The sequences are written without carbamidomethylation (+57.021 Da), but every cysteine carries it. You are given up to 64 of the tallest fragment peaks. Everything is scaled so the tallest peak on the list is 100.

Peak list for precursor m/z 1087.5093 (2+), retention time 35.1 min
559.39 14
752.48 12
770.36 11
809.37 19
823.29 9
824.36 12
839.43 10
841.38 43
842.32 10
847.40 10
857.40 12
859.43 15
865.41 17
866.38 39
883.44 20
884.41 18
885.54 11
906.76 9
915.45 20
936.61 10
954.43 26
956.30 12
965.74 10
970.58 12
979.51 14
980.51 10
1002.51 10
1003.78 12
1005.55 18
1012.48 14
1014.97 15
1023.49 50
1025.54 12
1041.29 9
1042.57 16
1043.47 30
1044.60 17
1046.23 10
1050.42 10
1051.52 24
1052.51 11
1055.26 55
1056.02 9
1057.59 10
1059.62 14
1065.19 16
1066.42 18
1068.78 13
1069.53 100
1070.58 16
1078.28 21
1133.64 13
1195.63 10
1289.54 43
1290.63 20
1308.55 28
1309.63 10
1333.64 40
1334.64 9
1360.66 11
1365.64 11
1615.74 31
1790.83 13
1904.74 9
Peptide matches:
  GGESDLGPQPQELGPGDGVGGPPG | 0.90
Modifications: none | Calculated mass: 2172.9924 Da | Mass error: +5.4 ppm | Precursor neutral mass: 2173.004 Da | Cleavage: one end was not made by the enzyme | Order taken from the database: G1-L6, G7-Q9, P10-Q11, P15-V19, P22-G24
Peaks accounted for: 841.38 [b9]; 1333.64 [y15]; 866.38 [y11]; 1615.74 [y18]; 1308.55 [b13]; 809.37 [y10]; 1066.42 [b11]; 979.51 [y12]; 1790.83 [b19]; 824.36 [b9-17]; 1365.64 [b14]; 842.32 [b9 M+1]; 1309.63 [b13 M+1]; 1195.63 [b12]; 980.51 [y12 M+1]; 823.29 [b9-18]; 1334.64 [y15 M+1]; 1904.74 [b21]

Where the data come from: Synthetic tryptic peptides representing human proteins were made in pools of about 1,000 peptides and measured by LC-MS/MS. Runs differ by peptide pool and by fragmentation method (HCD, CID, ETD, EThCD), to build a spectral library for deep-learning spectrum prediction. Sample details: run type: standard; material: synthetic tryptic peptide pool. Run on Orbitrap Fusion ETD, fragmented with CID. Fragments were measured at unit resolution, so match them within 0.5 m/z. Source: synthetic peptides.